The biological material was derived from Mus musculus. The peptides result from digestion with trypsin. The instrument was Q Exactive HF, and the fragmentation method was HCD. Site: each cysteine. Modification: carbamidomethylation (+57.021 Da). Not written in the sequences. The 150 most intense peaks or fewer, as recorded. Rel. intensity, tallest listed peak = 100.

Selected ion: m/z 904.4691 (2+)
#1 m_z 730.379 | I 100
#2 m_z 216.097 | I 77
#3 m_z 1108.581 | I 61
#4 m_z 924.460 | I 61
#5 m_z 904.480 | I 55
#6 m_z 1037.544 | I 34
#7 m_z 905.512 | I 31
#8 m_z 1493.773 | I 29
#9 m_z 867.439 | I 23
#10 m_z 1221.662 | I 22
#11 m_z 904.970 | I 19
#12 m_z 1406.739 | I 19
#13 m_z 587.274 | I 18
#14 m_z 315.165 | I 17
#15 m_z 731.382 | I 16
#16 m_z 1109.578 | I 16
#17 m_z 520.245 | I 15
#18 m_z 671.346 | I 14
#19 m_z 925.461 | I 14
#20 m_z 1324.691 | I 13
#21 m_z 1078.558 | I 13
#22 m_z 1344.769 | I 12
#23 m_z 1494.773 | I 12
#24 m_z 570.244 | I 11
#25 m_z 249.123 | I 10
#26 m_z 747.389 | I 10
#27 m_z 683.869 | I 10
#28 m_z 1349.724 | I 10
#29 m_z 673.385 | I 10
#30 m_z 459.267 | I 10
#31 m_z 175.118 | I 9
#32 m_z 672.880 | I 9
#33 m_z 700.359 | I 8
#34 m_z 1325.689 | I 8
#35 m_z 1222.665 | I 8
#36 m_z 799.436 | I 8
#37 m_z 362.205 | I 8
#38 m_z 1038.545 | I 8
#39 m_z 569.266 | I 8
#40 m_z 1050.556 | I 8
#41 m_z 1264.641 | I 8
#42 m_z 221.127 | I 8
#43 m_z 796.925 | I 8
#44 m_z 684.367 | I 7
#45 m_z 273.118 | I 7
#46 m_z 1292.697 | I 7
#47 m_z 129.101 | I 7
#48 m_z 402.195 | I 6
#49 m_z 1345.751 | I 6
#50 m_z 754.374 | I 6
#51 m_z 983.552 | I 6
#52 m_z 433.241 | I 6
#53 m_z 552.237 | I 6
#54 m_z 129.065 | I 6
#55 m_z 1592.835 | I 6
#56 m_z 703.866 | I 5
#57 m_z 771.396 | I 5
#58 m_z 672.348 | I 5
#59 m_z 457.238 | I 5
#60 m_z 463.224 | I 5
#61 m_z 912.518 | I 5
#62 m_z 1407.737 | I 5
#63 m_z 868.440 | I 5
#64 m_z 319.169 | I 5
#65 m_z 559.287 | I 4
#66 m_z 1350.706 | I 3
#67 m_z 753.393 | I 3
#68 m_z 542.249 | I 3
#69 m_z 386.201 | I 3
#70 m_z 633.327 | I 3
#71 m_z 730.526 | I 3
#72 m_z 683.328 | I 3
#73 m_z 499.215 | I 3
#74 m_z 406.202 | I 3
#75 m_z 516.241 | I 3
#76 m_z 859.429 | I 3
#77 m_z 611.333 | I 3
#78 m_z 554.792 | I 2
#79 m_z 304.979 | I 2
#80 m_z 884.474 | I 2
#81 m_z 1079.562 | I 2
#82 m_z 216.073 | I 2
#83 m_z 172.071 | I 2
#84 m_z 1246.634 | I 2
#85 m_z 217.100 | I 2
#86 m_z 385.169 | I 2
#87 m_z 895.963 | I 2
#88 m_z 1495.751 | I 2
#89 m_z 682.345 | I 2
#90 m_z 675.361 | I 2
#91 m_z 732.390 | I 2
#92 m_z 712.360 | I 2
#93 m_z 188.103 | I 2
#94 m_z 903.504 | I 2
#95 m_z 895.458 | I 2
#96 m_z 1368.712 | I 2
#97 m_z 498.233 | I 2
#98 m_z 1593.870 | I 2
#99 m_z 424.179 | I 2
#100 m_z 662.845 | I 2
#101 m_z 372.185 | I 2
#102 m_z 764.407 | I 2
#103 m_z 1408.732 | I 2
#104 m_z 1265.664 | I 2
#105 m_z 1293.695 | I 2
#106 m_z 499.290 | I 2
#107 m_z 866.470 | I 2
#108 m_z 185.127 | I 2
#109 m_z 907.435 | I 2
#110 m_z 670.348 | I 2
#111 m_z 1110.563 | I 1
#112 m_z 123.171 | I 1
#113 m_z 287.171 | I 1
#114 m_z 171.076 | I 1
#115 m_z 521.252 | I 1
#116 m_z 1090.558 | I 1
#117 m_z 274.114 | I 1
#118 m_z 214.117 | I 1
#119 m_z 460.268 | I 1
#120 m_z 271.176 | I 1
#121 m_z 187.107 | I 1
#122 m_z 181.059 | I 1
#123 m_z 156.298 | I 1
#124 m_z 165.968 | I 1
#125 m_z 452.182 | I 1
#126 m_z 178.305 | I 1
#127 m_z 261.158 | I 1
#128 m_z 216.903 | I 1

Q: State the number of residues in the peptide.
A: Length: 20 residues.

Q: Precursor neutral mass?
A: Result 1806.924 Da; calc: (m/z − 1.00728) × 2.

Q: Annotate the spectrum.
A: 129.065 internal-GA | 175.118 y1 | 185.127 internal-AI | 187.107 internal-VS | 188.103 a2 | 214.117 internal-NV | 216.097 b2 | 217.100 b2 isotope | 273.118 internal-SGGA | 287.171 a3 | 315.165 b3 | 319.169 y3 | 385.169 b4-17 | 402.195 b4 | 406.202 y4 | 463.224 y5 | 498.233 b6-18 | 499.215 b6-17 | 516.241 b6 | 520.245 y6 | 521.252 y6 isotope | 554.792 y12^2+ | 569.266 b7-18 | 570.244 b7-17 | 587.274 b7 | 611.333 y13^2+ | 633.327 y7 | 675.361 y15^2+ | 682.345 b8-18 | 683.328 b8-17 | 700.359 b8 | 730.379 y8 | 731.382 y8 isotope | 732.390 y8 2nd isotope | 747.389 y17^2+ | 753.393 b9-18 | 754.374 b9-17 | 771.396 b9 | 796.925 y18^2+ | 866.470 b10-18 | 867.439 y9 | 868.440 y9 isotope | 884.474 b10 | 895.458 prec-18^2+ | 895.963 prec-18^2+ isotope | 907.435 y10-17 | 924.460 y10 | 925.461 y10 isotope | 1037.544 y11 | 1038.545 y11 isotope | 1050.556 a12 | 1078.558 b12 | 1079.562 b12 isotope | 1108.581 y12 | 1109.578 y12 isotope | 1221.662 y13 | 1222.665 y13 isotope | 1292.697 y14 | 1293.695 y14 isotope | 1349.724 y15 | 1406.739 y16 | 1407.737 y16 isotope | 1408.732 y16 2nd isotope | 1493.773 y17 | 1494.773 y17 isotope | 1592.835 y18

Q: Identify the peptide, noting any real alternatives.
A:
1. TNVSGGAIALGHPLGGSGSR, 0.99

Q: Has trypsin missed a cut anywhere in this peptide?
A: Zero.

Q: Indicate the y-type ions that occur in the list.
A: y1, y3, y4, y5, y6, y7, y8, y9, y10, y11, y12, y13, y14, y15, y16, y17 and y18.